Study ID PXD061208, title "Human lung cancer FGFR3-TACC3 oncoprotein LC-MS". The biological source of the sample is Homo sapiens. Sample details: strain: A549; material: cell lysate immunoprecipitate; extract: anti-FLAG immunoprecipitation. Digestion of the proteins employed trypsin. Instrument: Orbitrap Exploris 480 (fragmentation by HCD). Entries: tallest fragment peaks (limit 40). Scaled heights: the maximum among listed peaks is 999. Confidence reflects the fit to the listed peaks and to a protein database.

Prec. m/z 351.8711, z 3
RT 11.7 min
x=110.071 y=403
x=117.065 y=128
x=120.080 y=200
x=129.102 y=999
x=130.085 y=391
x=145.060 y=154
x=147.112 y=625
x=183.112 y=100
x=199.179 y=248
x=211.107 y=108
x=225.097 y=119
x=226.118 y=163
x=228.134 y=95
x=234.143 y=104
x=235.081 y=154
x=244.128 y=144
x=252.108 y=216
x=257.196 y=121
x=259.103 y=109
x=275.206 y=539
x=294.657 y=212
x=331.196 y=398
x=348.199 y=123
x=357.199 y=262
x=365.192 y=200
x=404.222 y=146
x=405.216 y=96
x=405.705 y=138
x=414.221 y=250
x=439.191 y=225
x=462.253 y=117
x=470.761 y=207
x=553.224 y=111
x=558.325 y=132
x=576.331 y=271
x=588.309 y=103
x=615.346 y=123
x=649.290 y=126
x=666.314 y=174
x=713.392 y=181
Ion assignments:
ion	m/z
y1 +K	147.112
y2 +K	275.206
y5 +SVD	576.331
y6 +H	713.392
y6^2	357.199
y7^2 +N	414.221
y8^2 +I	470.761
y1-H2O	129.102
y1-NH3	130.085
y2-H2O	257.196
y5-H2O	558.325
y7-H2O^2	405.216
y7-NH3^2	405.705
y8-NH3^2	462.253
a2	199.179
int(HS)	225.097
int(IN)	228.134
int(DK)	244.128
int(NH)	252.108
int(INH)	365.192
int(HSVD)	439.191
immonium H	110.071
ID: IINHSVDKK
Estimated confidence: 50%
Alternative assignments: ILNHSVDKK, 50%
Mass alone cannot separate the I and L versions.